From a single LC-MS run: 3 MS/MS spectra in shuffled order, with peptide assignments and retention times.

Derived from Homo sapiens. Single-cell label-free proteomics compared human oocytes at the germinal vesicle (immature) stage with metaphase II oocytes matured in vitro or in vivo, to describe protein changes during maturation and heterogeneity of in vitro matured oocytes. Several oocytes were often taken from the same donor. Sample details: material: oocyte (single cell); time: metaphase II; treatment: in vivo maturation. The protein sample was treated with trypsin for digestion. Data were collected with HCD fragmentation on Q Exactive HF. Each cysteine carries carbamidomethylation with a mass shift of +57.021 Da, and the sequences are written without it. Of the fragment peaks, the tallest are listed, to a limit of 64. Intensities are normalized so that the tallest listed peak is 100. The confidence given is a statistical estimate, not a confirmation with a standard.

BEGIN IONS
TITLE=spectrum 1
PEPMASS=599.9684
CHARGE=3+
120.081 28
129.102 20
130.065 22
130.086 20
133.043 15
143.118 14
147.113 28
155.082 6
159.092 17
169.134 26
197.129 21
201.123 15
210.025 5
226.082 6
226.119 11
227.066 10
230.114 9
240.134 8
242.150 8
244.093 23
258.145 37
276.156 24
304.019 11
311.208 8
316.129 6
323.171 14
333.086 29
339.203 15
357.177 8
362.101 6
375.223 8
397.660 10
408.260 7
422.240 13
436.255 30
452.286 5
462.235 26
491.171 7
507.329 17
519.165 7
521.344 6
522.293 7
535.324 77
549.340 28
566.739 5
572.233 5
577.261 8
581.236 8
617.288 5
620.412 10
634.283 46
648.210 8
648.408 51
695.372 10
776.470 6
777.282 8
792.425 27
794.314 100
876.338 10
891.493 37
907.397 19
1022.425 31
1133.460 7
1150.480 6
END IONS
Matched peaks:
- y1+, 147.113
- y2+, 276.156
- y3+, 462.235
- y4+, 577.261
- y5+, 634.283
- y6+, 794.314
- y6++, 397.660
- y7+, 907.397
- y8+, 1022.425
- y9+, 1150.480
- b2+, 197.129
- b5+, 422.240
- b6+, 535.324
- b7+, 648.408
- b8+, 776.470
- b9+, 891.493
- y1-H2O+, 129.102
- y1-NH3+, 130.086
- y2-H2O+, 258.145
- y6-NH3+, 777.282
- y9-NH3+, 1133.460
- y9-H2O++, 566.739
- a2+, 169.134
- a6+, 507.329
- a7+, 620.412
- internal PG, 155.082
- internal PGA, 226.119
- internal IQ, 242.150
- internal QD, 244.093
- internal WE, 316.129
- internal PPGA, 323.171
- internal CGD, 333.086
- internal PGAL, 339.203
- internal IQD, 357.177
- internal PPGAL, 436.255
- internal PGALI, 452.286
- internal CGDW, 519.165
- internal PPGALI, 549.340
- immonium C(cam), 133.043
- immonium W, 159.092
Peptide call: VPPGALIQDICGDWEK [very strong]
tR = 63.9 min

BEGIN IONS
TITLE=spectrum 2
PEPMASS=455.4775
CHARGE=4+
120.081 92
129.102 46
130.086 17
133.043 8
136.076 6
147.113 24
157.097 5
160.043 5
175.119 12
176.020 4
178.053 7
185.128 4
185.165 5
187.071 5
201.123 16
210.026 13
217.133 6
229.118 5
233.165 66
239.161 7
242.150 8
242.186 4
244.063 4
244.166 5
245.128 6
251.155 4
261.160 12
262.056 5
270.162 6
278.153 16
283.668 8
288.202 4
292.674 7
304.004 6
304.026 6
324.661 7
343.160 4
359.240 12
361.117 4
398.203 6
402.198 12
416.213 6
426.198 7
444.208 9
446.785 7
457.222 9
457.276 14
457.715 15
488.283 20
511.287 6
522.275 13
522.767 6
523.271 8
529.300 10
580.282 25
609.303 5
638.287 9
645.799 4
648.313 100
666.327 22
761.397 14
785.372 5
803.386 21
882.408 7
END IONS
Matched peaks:
- y1+, 147.113
- y2+, 278.153
- y4+, 522.275
- y5+, 609.303
- y6+, 666.327
- y7+, 803.386
- y7++, 402.198
- y9++, 522.767
- y10++, 580.282
- y11++, 645.799
- b2+, 242.186
- b5+, 529.300
- y1-H2O+, 129.102
- y1-NH3+, 130.086
- y6-H2O+, 648.313
- y6-H2O++, 324.661
- y7-H2O+, 785.372
- y8-H2O++, 457.222
- y8-NH3++, 457.715
- b5-H2O+, 511.287
- internal GE, 187.071
- internal DL-CO, 201.123
- internal PF-CO, 217.133
- internal DL, 229.118
- internal LQ, 242.150
- internal PF, 245.128
- internal KGET, 416.213
- immonium F, 120.081
Peptide call: LKGETMDLQHGSPFMK [very strong]
tR = 23.5 min

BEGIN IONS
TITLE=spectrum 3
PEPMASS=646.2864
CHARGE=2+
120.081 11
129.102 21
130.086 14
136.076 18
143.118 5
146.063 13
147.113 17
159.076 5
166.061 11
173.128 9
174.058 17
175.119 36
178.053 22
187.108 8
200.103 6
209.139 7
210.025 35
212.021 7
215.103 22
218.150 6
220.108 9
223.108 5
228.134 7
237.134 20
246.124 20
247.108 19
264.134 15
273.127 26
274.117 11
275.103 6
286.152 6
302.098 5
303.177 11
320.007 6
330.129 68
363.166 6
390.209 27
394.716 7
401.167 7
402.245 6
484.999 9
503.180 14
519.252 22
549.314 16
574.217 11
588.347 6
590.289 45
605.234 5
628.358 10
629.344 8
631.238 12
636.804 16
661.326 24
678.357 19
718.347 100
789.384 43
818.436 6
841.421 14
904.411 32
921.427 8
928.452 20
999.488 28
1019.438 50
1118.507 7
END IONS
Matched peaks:
- y1+, 175.119
- y2+, 303.177
- y3+, 390.209
- y4+, 519.252
- y5+, 590.289
- y6+, 661.326
- y7+, 718.347
- y8+, 789.384
- y9+, 904.411
- y10+, 1019.438
- y11+, 1118.507
- b1+, 174.058
- b2+, 273.127
- b4+, 503.180
- b5+, 574.217
- b6+, 631.238
- y2-NH3+, 286.152
- a1+, 146.063
- internal VD-CO, 187.108
- internal AGA, 200.103
- internal VD, 215.103
- internal DDA, 302.098
- internal VDD, 330.129
- internal VDDA, 401.167
Peptide call: [+42.0106]-MVDDAGAAESQR [very strong]
tR = 24.8 min